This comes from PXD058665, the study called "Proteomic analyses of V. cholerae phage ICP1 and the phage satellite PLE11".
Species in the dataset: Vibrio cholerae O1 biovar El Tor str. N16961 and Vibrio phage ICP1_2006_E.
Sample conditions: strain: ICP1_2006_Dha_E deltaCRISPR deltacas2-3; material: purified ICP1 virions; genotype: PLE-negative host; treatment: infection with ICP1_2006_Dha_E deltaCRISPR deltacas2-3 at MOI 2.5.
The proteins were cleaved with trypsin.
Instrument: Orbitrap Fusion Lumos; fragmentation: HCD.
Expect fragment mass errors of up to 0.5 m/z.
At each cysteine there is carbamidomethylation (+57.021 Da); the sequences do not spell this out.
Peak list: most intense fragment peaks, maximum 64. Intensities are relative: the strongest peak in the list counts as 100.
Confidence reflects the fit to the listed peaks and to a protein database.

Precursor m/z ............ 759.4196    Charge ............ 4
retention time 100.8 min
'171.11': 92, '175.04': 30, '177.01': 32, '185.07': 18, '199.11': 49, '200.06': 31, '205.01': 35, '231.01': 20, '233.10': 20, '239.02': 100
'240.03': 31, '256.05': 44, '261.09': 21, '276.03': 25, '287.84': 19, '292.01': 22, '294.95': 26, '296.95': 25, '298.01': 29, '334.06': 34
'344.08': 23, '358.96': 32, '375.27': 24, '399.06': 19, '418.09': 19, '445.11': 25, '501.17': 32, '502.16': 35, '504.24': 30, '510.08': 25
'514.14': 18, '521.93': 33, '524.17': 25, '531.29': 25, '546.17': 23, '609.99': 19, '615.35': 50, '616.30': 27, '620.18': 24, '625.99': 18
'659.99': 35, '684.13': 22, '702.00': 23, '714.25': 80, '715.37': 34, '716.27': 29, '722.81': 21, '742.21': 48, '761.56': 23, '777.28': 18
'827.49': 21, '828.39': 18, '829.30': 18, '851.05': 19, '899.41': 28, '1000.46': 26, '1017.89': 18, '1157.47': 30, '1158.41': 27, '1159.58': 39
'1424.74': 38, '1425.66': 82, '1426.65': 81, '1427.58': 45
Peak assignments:
171.11,a2
175.04,y1
199.11,b2
256.05,b3
501.17,y4
615.35,y5
714.25,y6
715.37,y6+i
777.28,y15^2
827.49,y7
1157.47,y11
1158.41,y11+i
1424.74,y14
Candidate peptides:
* VVGFIDDQQFGEFKPAVGTTALVNVVKR - 0.90
Chemical formula: C139H220N36O40
Theoretical neutral mass: 3033.6288 Da
Precursor mass error: +6.8 ppm
Bonds covered: 10 of 27
From protein: Uncharacterized protein ORF123 (ORF123, F1D1E6)
Cleavage: one end was not made by the enzyme